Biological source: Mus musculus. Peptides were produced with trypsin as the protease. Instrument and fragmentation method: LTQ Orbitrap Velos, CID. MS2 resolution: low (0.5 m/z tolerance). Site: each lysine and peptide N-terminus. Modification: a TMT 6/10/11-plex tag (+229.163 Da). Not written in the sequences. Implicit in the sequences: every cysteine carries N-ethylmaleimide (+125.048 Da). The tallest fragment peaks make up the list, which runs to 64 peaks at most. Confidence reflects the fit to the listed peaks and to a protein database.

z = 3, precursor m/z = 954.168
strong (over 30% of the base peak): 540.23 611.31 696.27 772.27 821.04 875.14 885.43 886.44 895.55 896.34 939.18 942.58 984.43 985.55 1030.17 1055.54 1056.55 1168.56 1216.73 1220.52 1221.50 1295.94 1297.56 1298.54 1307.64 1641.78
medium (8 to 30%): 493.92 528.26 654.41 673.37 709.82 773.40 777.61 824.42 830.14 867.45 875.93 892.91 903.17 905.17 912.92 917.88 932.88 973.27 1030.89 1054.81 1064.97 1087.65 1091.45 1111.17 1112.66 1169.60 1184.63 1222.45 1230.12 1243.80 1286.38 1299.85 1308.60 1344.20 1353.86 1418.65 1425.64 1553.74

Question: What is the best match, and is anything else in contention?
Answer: TCNVLVALEQQSPDIAQGVHLDR (confidence 99%)

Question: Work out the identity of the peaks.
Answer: 895.55 -> y8 | 1220.52 -> y11 | 984.43 -> b6 | 1221.50 -> y11 iso1 | 1307.64 -> y12 | 1055.54 -> b7 | 985.55 -> b6 iso1 | 885.43 -> b5 | 1297.56 -> b9 | 939.18 -> y17++ | 821.04 -> b12++ | 540.23 -> y4 | 772.27 -> b4 | 1298.54 -> b9 iso1 | 886.44 -> b5 iso1 | 1056.55 -> b7 iso1 | 696.27 -> y6 | 611.31 -> y11++ | 1168.56 -> b8 | 528.26 -> b7++ | 709.82 -> y13-NH3++ or y13-H2O++ | 1169.60 -> b8 iso1 | 1308.60 -> y12 iso1 | 1230.12 -> b20++ | 654.41 -> y12++ | 1286.38 -> b21++ | 1418.65 -> y13-NH3 | 867.45 -> b5-H2O | 673.37 -> b3 | 1553.74 -> b11 | 777.61 -> b11++ | 1425.64 -> b10 | 773.40 -> b4 iso1 | 824.42 -> y7 | 917.88 -> b14-H2O++

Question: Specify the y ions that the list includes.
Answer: y4, y6, y7, y8, y11, y12 and y17.